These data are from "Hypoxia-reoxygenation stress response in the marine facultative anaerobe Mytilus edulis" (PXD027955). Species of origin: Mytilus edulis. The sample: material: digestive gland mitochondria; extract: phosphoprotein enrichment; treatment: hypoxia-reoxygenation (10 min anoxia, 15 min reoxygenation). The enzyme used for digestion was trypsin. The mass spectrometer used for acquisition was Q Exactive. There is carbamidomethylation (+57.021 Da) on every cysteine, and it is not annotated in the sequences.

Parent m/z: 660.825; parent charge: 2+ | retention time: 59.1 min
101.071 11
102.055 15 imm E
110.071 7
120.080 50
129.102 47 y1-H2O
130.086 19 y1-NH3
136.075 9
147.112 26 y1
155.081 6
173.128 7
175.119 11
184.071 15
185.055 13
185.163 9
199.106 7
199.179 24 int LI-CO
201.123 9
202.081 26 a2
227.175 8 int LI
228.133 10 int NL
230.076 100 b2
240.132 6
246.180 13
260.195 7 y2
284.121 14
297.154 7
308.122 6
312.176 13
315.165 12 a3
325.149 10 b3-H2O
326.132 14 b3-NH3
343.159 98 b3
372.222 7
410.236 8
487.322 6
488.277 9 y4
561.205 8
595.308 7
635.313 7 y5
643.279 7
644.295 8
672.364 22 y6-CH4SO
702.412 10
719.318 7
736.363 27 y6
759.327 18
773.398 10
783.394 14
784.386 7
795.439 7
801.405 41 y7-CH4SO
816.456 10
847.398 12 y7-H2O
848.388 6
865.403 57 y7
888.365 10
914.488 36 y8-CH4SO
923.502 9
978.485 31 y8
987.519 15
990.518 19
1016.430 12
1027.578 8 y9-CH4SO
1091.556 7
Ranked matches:
* NDLIETM[Oxidation]NNLK, firm
PTMs: oxidation on M7
Calculated mass: 1319.6391 Da
Backbone bonds with an ion: 8 of 10
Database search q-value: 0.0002
Measured neutral mass: 1319.635 Da
Order taken from the database: N1-D2